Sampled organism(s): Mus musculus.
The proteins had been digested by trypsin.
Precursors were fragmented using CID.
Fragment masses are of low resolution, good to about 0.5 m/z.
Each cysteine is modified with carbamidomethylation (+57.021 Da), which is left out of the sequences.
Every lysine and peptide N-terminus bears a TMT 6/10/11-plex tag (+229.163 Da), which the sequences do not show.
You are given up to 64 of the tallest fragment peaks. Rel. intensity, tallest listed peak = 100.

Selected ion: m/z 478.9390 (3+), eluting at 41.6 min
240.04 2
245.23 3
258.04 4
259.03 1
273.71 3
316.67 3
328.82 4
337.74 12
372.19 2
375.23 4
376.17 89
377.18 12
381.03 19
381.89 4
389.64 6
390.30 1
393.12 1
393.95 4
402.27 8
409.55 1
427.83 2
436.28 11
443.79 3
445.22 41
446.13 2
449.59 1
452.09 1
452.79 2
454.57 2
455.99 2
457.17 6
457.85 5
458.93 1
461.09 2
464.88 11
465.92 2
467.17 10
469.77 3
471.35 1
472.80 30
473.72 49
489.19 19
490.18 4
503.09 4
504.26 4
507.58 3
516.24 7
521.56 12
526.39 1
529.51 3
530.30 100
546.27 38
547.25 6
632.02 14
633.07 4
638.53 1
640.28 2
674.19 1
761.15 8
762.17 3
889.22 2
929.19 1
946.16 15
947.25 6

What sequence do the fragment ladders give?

For the precursor at m/z 478.9390 in charge state 3+, the neutral mass is 1433.795 Da.

y-ion series, C-terminus onward, starting at 19.018 (water plus a proton):
y1 376.17: +357.15 = K(+229.16)
y2 489.19: +113.02 = L/I
y3 546.27: +57.08 = G
From the last y ion up to MH+: 888.53 = an unresolved gap

The b series goes from the N-terminus, and its starting value is a proton (1.007):
b2 503.09: +502.08 = a gap (could be C(+57.02) + L/I, or S + W, after taking off the terminal +229.16, in either order)
b3 632.02: +128.93 = E
b4 761.15: +129.13 = E
b6 946.16: +185.01 = a gap (could be A + N, or G + Q, in either order)
From the last b ion up to MH+ less water: 470.63 = a gap (could be K(+229.16) + L/I, in either order)

b 761.15 plus y 546.27 differs from the neutral mass plus two protons by 128.39 = Q

The steps fix {502.08}EEQGLK, where a mass stands for residues that they leave open. L stands for leucine or isoleucine, which have the same mass.

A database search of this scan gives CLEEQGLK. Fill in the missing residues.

502.08 Da is [TMT6plex]-C[Carbamidomethyl]L, whose residues add up to 502.278.
Total: 1433.795 Da calculated, 1433.795 Da from the precursor.

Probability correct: 0.99
Peak assignments: 530.30 b7²⁺, 376.17 y1, 473.72 b6²⁺, 445.22 b5²⁺, 546.27 y3, 472.80 parent-H2O³⁺, 381.03 b4²⁺, 489.19 y2, 946.16 b6, 632.02 b3, 377.18 y1 M+1, 337.74 y4²⁺, 521.56 b7-H2O²⁺ or b7-NH3²⁺, 436.28 b5-H2O²⁺, 464.88 b6-H2O²⁺, 467.17 y6²⁺, 761.15 b4, 402.27 y5²⁺, 547.25 y3 M+1, 947.25 b6 M+1, 633.07 b3 M+1, 503.09 b2, 490.18 y2 M+1, 762.17 b4 M+1, 273.71 y3²⁺, 245.23 y2²⁺